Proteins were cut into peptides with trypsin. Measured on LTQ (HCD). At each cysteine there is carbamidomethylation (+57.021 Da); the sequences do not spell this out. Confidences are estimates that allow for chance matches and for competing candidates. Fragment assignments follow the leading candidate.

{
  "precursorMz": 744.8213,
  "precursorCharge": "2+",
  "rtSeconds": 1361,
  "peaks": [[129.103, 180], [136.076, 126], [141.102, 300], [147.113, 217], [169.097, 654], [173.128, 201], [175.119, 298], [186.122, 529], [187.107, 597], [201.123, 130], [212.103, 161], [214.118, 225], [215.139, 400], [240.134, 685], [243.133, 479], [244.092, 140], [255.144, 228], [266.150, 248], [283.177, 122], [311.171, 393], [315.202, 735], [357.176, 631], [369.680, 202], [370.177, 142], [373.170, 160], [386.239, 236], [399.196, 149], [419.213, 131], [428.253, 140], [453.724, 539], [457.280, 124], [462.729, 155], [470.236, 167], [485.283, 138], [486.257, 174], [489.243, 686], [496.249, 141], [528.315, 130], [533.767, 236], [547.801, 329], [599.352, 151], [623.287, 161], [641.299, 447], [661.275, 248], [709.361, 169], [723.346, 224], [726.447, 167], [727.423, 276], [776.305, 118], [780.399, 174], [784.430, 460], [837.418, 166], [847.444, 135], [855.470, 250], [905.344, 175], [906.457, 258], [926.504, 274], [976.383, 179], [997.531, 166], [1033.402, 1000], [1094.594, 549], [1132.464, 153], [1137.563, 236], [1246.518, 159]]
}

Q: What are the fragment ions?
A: 175.119 = y1 +R, 661.275 = y4 +YYC, 776.305 = y5 +D, 905.344 = y6 +E, 976.383 = y7 +A, 1033.402 = y8 +G, 1132.464 = y9 +V, 1246.518 = y10 +N, 243.133 = b2 +LE, 357.176 = b3 +N, 215.139 = a2, 136.076 = imm. Y

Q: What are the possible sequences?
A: LENVGAEDYYCR
P(correct): 0.99

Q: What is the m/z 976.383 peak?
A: Identity of m/z 976.383: y7 - the last 7 residues (AEDYYCR), charge 1+.

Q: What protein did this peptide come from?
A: Chromatin remodeling protein EBS (EBS, F4JL28), residues 119 to 130; it is shared, with other genes numbering 3.

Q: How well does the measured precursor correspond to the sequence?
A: We calculate m/z 744.8248, so the error is -4.7 ppm.

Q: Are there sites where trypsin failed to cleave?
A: Zero.